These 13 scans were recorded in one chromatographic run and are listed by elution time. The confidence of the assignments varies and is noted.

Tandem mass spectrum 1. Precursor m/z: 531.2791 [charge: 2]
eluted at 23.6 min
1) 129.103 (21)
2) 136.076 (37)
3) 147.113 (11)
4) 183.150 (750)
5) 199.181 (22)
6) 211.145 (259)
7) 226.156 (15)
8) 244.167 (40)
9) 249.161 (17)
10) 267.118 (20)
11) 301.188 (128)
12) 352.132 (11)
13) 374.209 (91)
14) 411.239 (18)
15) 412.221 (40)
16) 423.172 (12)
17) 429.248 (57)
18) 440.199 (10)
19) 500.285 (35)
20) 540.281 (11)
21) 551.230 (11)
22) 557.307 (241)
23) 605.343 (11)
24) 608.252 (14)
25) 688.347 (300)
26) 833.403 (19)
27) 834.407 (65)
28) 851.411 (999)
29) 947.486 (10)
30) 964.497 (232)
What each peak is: y1 +K (147.113) | y2 +P (244.167) | y3 +G (301.188) | y4 +Q (429.248) | y5 +A (500.285) | y6 +G (557.307) | y7 +M (688.347) | y8 +Y (851.411) | y9 +I (964.497) | b2 +PI (211.145) | b3 +Y (374.209) | y1-18 (129.103) | y2-18 (226.156) | y4-18 (411.239) | y4-17 (412.221) | y6-17 (540.281) | a2 (183.150) | int YMG (352.132) | int YMGA (423.172) | imm. Y (136.076)
Candidate: PIYMGAQGPK (0.99)
Mods: none | Precursor error: +5.7 ppm | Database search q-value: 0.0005 | Protein match: 5,10-methylenetetrahydromethanopterin reductase (mer, Q6M159) | Protein's organism: Methanococcus maripaludis | Neutral mass: 1060.544 Da

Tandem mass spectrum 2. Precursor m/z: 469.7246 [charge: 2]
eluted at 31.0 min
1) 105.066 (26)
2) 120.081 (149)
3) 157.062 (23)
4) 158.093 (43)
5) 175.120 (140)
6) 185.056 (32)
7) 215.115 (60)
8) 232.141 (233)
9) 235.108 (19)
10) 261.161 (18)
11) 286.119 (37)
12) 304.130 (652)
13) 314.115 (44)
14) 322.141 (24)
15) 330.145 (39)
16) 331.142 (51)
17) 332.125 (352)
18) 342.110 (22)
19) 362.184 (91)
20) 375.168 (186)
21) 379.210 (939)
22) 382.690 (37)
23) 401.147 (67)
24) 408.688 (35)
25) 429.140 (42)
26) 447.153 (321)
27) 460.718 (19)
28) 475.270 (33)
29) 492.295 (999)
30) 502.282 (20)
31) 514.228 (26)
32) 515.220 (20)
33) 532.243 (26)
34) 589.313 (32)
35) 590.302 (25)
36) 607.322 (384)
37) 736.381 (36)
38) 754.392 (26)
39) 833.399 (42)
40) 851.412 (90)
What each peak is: y1 +R (175.120) | y2 +G (232.141) | y3 +F (379.210) | y4 +I (492.295) | y5 +D (607.322) | y6 +F (754.392) | y7 +N[-17.0265] (851.412) | b2 +SN[-17.0265] (185.056) | b3 +F (332.125) | b4 +D (447.153) | y1-17 (158.093) | y2-17 (215.115) | y3-17 (362.184) | y4-17 (475.270) | y5-18 (589.313) | y5-17 (590.302) | y6-18 (736.381) | y7-18 (833.399) | b3-18 (314.115) | b4-18 (429.140) | a2 (157.062) | a3 (304.130) | precursor-18^2+ (460.718) | int IF (261.161) | imm. F (120.081)
Candidate: SN[-17.0265]FDIFGR (0.75) or something else (0.25)
Neutral mass: 937.435 Da

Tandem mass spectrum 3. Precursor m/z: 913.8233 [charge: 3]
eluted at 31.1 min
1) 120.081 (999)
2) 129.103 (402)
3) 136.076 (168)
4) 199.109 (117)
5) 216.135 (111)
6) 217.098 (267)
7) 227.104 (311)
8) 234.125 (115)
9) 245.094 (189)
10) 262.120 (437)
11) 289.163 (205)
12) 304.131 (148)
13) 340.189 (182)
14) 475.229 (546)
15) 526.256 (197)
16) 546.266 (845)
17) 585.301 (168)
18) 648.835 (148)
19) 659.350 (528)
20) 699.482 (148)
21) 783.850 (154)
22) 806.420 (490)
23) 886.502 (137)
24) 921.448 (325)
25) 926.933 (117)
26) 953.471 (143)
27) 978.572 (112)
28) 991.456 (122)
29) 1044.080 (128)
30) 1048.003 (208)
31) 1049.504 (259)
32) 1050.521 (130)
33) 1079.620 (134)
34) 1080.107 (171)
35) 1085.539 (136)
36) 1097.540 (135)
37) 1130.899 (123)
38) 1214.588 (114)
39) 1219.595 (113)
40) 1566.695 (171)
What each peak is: y6 (699.482) | y17^2+ (886.502) | y19^2+ +AI (978.572) | y20^2+ +M (1044.080) | y21^2+ +A (1079.620) | y1-18 (129.103) | b3-18 (304.131) | imm. Y (136.076)
Candidate: GTYMQAMAISTTMGPGVKVDPTLIKK with an M+1 precursor (0.60) or something else (0.40)
Neutral mass: 2738.448 Da (M+1 peak)

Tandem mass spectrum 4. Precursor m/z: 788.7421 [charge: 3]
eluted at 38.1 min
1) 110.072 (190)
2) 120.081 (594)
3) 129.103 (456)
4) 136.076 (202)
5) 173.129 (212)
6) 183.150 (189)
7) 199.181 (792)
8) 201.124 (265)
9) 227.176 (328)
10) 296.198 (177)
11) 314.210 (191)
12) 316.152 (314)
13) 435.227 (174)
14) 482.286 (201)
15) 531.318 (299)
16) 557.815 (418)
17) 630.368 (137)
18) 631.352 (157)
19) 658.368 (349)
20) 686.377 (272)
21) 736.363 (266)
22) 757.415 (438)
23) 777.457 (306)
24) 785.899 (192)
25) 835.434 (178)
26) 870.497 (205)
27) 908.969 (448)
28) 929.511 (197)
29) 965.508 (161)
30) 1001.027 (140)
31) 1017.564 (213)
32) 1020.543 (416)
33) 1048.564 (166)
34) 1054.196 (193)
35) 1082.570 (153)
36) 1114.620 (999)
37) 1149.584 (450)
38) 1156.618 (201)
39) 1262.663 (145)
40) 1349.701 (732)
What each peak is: y13^2+ (736.363) | y14^2+ +V (785.899) | y15^2+ +V (835.434) | y16^2+ +F (908.969) | y17^2+ +I (965.508) | y18^2+ +A (1001.027) | y19^2+ +Y (1082.570) | imm. F (120.081) | imm. Y (136.076)
Candidate: QAYAIFVVPDADNLSDIARER with an M+1 precursor (0.90)
Mods: none | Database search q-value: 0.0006 | Protein match: Transcription-repair-coupling factor (mfd, Q72AT7) | Protein's organism: Nitratidesulfovibrio vulgaris | Neutral mass: 2363.204 Da (M+1 peak)

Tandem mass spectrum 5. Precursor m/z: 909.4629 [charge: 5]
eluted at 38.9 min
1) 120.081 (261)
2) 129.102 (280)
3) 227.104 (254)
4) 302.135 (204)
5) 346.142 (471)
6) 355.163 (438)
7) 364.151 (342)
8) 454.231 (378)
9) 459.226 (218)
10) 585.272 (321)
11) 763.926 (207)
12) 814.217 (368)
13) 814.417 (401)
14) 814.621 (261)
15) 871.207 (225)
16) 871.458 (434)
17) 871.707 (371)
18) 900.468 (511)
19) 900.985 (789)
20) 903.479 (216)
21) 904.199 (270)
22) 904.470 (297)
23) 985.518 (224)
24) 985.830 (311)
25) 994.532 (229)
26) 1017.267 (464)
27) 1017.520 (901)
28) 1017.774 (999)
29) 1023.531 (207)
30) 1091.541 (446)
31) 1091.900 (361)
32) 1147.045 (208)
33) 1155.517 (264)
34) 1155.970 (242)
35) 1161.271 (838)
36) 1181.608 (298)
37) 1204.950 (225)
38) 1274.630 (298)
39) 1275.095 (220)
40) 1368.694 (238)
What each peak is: y21^2+ (1274.630) | y30^3+ (1161.271) | y31^3+ +M (1204.950) | b3 +EFS (364.151) | b3-18 (346.142) | b4-18 (459.226) | imm. F (120.081)
Candidate: EFSLPEQVMPLGFIVIGHPAQELKPQDRYDESKIHHNGW with an M+1 precursor (0.35) or EFSLPEQVMPLGFIVIGHPAQELKPQDRYDESKIHHN[+0.9840]GW (0.15) or EFSLPEQ[+0.9840]VMPLGFIVIGHPAQELKPQDRYDESKIHHNGW (0.05) or something else (0.45)
Neutral mass: 4542.278 Da (M+1 peak)

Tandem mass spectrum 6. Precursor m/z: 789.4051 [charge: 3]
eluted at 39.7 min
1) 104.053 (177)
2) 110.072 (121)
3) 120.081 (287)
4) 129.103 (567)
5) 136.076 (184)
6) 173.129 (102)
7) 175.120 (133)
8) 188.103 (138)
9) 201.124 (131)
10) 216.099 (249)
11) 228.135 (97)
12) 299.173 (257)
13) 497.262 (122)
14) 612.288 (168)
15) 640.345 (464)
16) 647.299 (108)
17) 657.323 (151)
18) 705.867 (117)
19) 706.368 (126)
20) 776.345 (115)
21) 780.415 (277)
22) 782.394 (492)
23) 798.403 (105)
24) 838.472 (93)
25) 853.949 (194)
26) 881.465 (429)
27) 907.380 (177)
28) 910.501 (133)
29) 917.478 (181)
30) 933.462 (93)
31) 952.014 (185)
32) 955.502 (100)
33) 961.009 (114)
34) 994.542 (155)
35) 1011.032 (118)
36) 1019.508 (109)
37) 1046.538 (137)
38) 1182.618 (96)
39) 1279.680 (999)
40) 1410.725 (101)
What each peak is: y1 +R (175.120) | y4 +QHG (497.262) | y5 +D (612.288) | y7 +GL (782.394) | y8 +V (881.465) | y9 +I (994.542) | y11 +ST (1182.618) | y12 +P (1279.680) | y12^2+ (640.345) | y13 +M (1410.725) | y13^2+ (705.867) | y15^2+ +NA (798.403) | b2 +NT (216.099) | b6 (657.323) | a2 (188.103) | int IN (228.135) | int INA (299.173) | imm. M (104.053) | imm. H (110.072) | y13^2+ 13C (706.368)
Candidate: NTLDNVINAMPSTIVGLDQHGR with an M+1 precursor (0.75) or NTLDN[+0.9840]VINAMPSTIVGLDQHGR (0.10) or NTLDNVIN[+0.9840]AMPSTIVGLDQHGR (0.10)
Deamidation and a 13C precursor both add about 1 Da.
Protein match: histidine kinase (DVU_3061, Q726P5) | Protein's organism: Nitratidesulfovibrio vulgaris | Neutral mass: 2365.193 Da (M+1 peak)

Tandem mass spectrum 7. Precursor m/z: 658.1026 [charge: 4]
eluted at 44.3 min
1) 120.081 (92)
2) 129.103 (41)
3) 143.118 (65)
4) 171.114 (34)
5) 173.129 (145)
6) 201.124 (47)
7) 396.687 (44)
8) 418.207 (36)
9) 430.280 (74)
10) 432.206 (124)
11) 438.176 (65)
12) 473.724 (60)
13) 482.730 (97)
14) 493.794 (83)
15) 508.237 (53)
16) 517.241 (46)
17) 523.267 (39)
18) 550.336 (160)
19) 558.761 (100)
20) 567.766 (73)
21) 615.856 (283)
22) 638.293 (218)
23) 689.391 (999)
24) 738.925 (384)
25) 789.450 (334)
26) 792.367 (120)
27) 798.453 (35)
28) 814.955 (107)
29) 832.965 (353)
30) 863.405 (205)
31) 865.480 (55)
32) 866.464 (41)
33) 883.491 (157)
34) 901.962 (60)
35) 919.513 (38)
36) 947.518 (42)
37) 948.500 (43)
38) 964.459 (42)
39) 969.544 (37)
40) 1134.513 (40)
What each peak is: y4 (430.280) | y9^2+ (493.794) | y10^2+ +L (550.336) | y11^2+ +M (615.856) | y12^2+ +F (689.391) | y13^2+ +V (738.925) | y14^2+ +T (789.450) | y15^2+ +S (832.965) | y16^2+ +T (883.491) | y18^2+ +GA (947.518) | b2 +SI (201.124) | b5 +GHQ (523.267) | b6 +D (638.293) | b8 +PG (792.367) | b8^2+ (396.687) | b9 +A (863.405) | b9^2+ (432.206) | b10 +T (964.459) | b10^2+ (482.730) | y9-17 (969.544) | b10-18^2+ (473.724) | b11-18^2+ (517.241) | b12-18^2+ (567.766) | a2 (173.129) | int IG-28 (143.118) | int IG (171.114) | int GHQD (438.176) | imm. F (120.081)
Candidate: SIGHQDPGATSTVFMLTALRDVVRG with an M+1 precursor (0.99)
Mods: none | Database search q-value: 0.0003 | Protein match: DAK2 domain protein (DVU_0980, Q72DE9) | Protein's organism: Nitratidesulfovibrio vulgaris | Neutral mass: 2628.381 Da (M+1 peak)

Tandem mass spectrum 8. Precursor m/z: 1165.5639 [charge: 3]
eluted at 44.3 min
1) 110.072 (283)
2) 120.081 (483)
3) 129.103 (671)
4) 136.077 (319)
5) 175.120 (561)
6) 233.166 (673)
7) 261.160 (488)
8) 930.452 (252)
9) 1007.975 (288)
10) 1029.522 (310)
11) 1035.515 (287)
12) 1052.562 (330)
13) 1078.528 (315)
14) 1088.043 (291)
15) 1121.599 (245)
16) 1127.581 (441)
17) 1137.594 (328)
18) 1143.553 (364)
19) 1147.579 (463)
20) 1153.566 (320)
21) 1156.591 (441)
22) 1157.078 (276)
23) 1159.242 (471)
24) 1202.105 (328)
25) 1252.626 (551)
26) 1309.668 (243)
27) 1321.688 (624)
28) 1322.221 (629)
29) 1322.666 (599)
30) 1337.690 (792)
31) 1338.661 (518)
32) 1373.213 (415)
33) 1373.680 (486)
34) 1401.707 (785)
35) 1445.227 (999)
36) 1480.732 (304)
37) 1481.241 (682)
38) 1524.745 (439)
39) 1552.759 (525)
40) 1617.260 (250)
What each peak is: y1 +R (175.120) | y7 (930.452) | y8 +V (1029.522) | y9 +N (1143.553) | y19^2+ (1088.043) | y21^2+ +VE (1202.105) | y22^2+ +T (1252.626) | y24^2+ +GL (1337.690) | y25^2+ +A (1373.213) | y26^2+ +G (1401.707) | y27^2+ +S (1445.227) | y28^2+ +A (1480.732) | y30^2+ +GS (1552.759) | y30^3+ (1035.515) | y31^2+ +E (1617.260) | y31^3+ (1078.528) | b2 +LF (261.160) | a2 (233.166) | precursor-18^3+ (1159.242) | imm. H (110.072) | imm. F (120.081) | imm. Y (136.077) | y28^2+ 13C (1481.241)
Candidate: LFEGSASGAGLTVEGALREGYDAVNVHVEQFDR with an M+1 precursor (0.40) or something else (0.60)
Neutral mass: 3493.670 Da (M+1 peak)

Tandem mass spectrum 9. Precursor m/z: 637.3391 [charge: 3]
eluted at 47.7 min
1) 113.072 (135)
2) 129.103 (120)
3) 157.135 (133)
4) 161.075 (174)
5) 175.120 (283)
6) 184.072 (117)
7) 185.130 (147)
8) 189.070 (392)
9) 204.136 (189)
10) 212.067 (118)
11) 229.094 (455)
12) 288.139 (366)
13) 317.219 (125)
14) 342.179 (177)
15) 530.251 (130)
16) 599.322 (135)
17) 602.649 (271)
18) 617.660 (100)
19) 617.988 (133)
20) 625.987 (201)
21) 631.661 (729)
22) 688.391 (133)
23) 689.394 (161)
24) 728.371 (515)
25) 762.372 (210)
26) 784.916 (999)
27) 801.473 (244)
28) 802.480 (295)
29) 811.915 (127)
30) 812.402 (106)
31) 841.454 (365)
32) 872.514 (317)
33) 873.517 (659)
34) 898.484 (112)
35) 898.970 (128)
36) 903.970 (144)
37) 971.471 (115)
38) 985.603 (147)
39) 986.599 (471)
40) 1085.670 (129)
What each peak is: y1 +R (175.120) | y13^2+ (728.371) | y14^2+ +L (784.916) | y15^2+ +I (841.454) | y16^2+ +N (898.484) | y16^3+ (599.322) | b2 +NN (229.094) | b3 +I (342.179) | b2-17 (212.067) | precursor-17^3+ (631.661)
Candidate: NNILGYVGAFPIPEVIR plus a potassium ion in place of a proton (+37.956 Da), site not determined (0.40) or something else (0.60)
Neutral mass: 1908.995 Da

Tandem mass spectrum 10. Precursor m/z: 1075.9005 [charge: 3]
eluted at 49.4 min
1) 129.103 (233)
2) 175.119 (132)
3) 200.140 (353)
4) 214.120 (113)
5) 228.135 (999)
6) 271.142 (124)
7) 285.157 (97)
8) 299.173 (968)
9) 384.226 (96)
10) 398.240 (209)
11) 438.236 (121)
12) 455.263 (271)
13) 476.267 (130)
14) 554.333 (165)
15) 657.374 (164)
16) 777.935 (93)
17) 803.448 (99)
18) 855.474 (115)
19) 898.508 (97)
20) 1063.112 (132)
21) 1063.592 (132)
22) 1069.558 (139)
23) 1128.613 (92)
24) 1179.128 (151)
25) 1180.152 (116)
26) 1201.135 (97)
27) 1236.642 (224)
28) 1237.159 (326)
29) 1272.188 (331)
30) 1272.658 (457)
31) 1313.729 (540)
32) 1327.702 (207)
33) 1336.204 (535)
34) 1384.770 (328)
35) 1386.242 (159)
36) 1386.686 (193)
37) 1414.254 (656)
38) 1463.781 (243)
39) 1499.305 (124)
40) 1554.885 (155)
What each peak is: y1 +R (175.119) | y4 +GLM (476.267) | y7 +VVE (803.448) | y12 (1313.729) | y12^2+ (657.374) | y13 +A (1384.770) | y15 +GI (1554.885) | y15^2+ (777.935) | y17^2+ +LQ (898.508) | y21^2+ (1128.613) | y22^2+ +T (1179.128) | y23^2+ +D (1236.642) | y24^2+ +A (1272.188) | y25^2+ +Q (1336.204) | y27^2+ +GV (1414.254) | y28^2+ +V (1463.781) | y29^2+ +A (1499.305) | b2 +NL (228.135) | b3 +A (299.173) | b4 +V (398.240) | b5 +G (455.263) | b6 +V (554.333) | y25-17^2+ (1327.702) | b5-17 (438.236) | a2 (200.140) | precursor-18^3+ (1069.558) | int GVQ (285.157) | int VGVQ (384.226)
Candidate: NLAVGVQADTMTEVLQGIAPGEKVVVEGLMR with an M+1 precursor (0.40) or something else (0.60)
Neutral mass: 3224.680 Da (M+1 peak)

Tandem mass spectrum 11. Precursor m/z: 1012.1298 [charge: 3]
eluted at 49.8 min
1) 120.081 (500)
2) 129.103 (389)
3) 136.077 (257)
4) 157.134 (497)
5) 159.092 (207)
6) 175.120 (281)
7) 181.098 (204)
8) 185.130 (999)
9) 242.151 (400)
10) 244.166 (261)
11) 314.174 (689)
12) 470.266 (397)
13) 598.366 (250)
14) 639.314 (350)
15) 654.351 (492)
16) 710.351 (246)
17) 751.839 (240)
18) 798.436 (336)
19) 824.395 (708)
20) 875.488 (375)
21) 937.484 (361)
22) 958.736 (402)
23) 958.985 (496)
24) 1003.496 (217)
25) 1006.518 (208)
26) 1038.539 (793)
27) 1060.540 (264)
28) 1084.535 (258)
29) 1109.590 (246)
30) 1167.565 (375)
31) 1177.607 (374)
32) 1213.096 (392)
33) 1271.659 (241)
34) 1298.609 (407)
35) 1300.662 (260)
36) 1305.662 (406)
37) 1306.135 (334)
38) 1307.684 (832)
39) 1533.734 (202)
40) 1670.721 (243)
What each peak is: y1 +R (175.120) | y5 (639.314) | y6 +A (710.351) | y7 +N (824.395) | y8 +L (937.484) | y9 +T (1038.539) | y10 +E (1167.565) | y11 +M (1298.609) | a2 (129.103) | imm. F (120.081) | imm. Y (136.077) | imm. W (159.092)
Candidate: VGAWTEASDAAADANASFMETLNAYETAR with an M+1 precursor (0.80) or VGAWTEASDAAADAN[+0.9840]ASFMETLNAYETAR (0.10)
Deamidation and a 13C precursor both add about 1 Da.
Protein match: Uncharacterized protein (DVU_1005, Q72DC4) | Protein's organism: Nitratidesulfovibrio vulgaris | Neutral mass: 3033.368 Da (M+1 peak)

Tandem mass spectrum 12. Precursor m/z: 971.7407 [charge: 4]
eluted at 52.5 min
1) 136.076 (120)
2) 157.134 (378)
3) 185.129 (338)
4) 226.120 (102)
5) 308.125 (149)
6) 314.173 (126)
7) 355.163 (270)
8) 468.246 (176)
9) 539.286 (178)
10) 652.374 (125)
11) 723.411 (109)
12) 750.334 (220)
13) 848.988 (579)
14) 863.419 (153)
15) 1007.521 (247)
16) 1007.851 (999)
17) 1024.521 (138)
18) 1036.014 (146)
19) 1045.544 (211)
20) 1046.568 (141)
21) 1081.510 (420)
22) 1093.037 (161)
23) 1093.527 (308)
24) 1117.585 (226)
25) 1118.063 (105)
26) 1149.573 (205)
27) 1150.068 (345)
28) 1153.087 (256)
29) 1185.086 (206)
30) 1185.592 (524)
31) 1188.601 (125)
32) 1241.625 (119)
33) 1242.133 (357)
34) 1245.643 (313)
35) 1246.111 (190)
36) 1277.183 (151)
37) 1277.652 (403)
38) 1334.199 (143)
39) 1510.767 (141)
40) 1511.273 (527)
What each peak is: none made
Candidate: not identified
Neutral mass: 3882.934 Da

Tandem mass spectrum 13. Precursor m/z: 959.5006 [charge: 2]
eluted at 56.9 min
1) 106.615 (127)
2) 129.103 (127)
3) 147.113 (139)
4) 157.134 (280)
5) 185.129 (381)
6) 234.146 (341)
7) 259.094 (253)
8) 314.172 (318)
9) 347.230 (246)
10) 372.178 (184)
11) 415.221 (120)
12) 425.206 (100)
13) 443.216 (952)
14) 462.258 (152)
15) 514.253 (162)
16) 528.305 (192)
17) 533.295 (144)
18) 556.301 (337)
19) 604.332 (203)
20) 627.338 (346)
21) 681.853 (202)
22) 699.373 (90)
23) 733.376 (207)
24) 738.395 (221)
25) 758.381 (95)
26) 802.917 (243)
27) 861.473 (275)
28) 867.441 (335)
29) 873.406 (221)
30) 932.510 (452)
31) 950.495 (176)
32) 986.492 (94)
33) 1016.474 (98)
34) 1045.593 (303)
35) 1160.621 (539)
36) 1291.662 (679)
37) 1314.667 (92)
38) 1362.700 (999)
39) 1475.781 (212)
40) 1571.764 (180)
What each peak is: y1 +K (147.113) | y2 +S (234.146) | y3 +L (347.230) | y4 +D (462.258) | y5 +A (533.295) | y6 +A (604.332) | y7 +E (733.376) | y8 +K (861.473) | y9 +A (932.510) | y10 +I (1045.593) | y11 +D (1160.621) | y12 +M (1291.662) | y13 +A (1362.700) | y13^2+ (681.853) | y14 +I (1475.781) | y14^2+ (738.395) | y15^2+ +E (802.917) | y16^2+ +E (867.441) | b2 +AL (185.129) | b3 +E (314.172) | b4 +E (443.216) | b5 +I (556.301) | b6 +A (627.338) | b7 +M (758.381) | b8 +D (873.406) | b9 +I (986.492) | b12 +AKE (1314.667) | b15 +AAD (1571.764) | y1-18 (129.103) | b4-18 (425.206) | a2 (157.134) | a4 (415.221) | a5 (528.305) | precursor-18^2+ (950.495) | int EE (259.094) | int LEE (372.178)
Candidate: ALEEIAMDIAKEAADLSK (0.99)
Mods: none | Precursor error: +5.3 ppm | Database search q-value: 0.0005 | Protein match: Archaeal histone A (HMmA, Q6M085) | Protein's organism: Methanococcus maripaludis | Neutral mass: 1916.987 Da

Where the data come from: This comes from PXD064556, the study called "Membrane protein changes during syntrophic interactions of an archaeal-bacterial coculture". The study covers Nitratidesulfovibrio vulgaris str. Hildenborough and Methanococcus maripaludis S2. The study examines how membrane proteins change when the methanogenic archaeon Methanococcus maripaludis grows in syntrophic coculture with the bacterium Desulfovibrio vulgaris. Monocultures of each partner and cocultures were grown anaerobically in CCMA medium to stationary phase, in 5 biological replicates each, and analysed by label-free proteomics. Recorded for this sample: material: whole cells; medium: CCMA medium, anaerobic, 37 °C; time: stationary phase. The proteins had been digested by trypsin. Precursors were fragmented using HCD; instrument: Orbitrap Exploris 480.